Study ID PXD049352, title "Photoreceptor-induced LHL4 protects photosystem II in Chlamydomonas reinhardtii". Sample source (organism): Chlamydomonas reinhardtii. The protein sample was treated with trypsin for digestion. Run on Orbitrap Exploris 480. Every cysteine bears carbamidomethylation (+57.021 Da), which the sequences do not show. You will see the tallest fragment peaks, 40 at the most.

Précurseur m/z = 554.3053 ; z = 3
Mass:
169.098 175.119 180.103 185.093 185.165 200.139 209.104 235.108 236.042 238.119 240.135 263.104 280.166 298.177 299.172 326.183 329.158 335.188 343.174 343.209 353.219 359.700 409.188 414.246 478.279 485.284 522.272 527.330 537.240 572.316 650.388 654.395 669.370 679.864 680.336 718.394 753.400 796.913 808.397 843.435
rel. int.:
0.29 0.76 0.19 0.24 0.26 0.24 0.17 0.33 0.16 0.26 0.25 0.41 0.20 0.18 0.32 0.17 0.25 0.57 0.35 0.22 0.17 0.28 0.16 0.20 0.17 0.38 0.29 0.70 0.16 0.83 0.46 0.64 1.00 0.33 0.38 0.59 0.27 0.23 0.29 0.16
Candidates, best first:
1) LPSLPAAPASSPSAAPAR (confidence 99%)
PTMs: none
Formula: C73H121N21O23
Theoretical neutral mass: 1659.8944 Da
Mass error: -0.2 ppm
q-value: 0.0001
Protein match: Uncharacterized protein (CHLRE_08g384650v5, A0A2K3DIB6)
Protein positions: 86-103
Taxon: Chlamydomonas reinhardtii
Measured neutral mass: 1659.894 Da
Order not fixed by the main ion series: L1-S3, L4-A7, P8-A9, P16-A17
Fragment assignments: y1 (175.12), int PAA (240.14), b3-H2O (280.17), b3 (298.18), y3-NH3 (326.18), y7²⁺ (335.19), y3 (343.21), int LPAA (353.22), y4 (414.25), y5 (485.28), y6 (572.32), b7 (650.39), y7 (669.37), y9 (843.44)